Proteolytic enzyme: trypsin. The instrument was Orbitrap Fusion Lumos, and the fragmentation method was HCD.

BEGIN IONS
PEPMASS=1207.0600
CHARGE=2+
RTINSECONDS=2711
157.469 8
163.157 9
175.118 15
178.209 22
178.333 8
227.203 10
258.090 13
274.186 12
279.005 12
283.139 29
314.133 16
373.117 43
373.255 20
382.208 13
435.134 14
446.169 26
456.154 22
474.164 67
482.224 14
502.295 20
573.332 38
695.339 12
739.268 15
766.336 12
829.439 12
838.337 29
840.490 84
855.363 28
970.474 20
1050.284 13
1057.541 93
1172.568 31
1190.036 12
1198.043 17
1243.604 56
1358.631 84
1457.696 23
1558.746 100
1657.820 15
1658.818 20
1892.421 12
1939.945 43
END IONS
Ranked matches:
1. C(cam)PDTPANVTVDADGC(cam)PAVAEVVR (0.99)
Modifications: carbamidomethylation on C1 and carbamidomethylation on C15
Formula: C99H161N29O37S2
Precursor mass error: +0.2 ppm
Cleavages seen: 16 of 22
Observed mass: 2412.105 Da
Order taken from the database: C1-P2, P5-N7, G14-C15, P16-V18
Peak assignments:
  175.12 y1
  258.09 b2
  274.19 y2
  283.14 internal-PAN
  314.13 internal-PDT
  373.12 b3
  373.26 y3
  382.21 internal-PANV
  446.17 a4
  456.15 b4-H2O
  474.16 b4
  482.22 internal-PDTPA
  502.30 y4
  573.33 y5
  739.27 b7-NH3
  838.34 b8-NH3
  840.49 y8
  855.36 b8
  970.47 y19^2
  1057.54 y10
  1172.57 y11
  1198.04 precursor-H2O^2
  1243.60 y12
  1358.63 y13
  1457.70 y14
  1558.75 y15
  1657.82 y16
  1658.82 y16 M+1
  1939.95 y19